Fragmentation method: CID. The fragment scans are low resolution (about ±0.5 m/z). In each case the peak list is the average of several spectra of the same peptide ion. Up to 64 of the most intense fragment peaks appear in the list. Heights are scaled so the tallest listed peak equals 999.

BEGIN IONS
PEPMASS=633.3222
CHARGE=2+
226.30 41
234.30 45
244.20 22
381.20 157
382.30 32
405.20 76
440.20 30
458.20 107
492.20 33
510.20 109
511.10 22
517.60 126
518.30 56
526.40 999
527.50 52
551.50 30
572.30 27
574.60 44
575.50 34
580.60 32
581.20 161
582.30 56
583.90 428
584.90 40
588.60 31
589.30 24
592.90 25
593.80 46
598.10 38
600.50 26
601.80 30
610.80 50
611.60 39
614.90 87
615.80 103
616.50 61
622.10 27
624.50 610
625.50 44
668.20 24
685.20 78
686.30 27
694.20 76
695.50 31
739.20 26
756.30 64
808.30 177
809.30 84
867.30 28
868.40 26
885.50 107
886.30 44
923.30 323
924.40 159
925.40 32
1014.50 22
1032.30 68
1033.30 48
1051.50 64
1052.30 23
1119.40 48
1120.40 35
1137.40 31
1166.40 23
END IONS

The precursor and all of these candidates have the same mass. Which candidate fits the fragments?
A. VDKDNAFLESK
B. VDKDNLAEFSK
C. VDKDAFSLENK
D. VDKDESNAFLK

Best fit: B

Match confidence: 0.99
Explained peaks: 381.20 y3, 510.20 y4, 581.20 y5, 694.20 y6, 808.30 y7, 923.30 y8, 1051.50 y9, 526.40 y9²⁺, 1166.40 y10, 583.90 y10²⁺, 458.20 b4, 572.30 b5, 685.20 b6, 756.30 b7, 885.50 b8, 1032.30 b9, 1119.40 b10, 492.20 y4-H2O, 440.20 b4-H2O, 668.20 b6-NH3, 739.20 b7-NH3, 867.30 b8-H2O, 1014.50 b9-H2O, 624.50 prec-H2O²⁺, 382.30 y3 M+1, 511.10 y4 M+1, 582.30 y5 M+1, 686.30 b6 M+1, 809.30 y7 M+1, 924.40 y8 M+1, 1052.30 y9 M+1, 1120.40 b10 M+1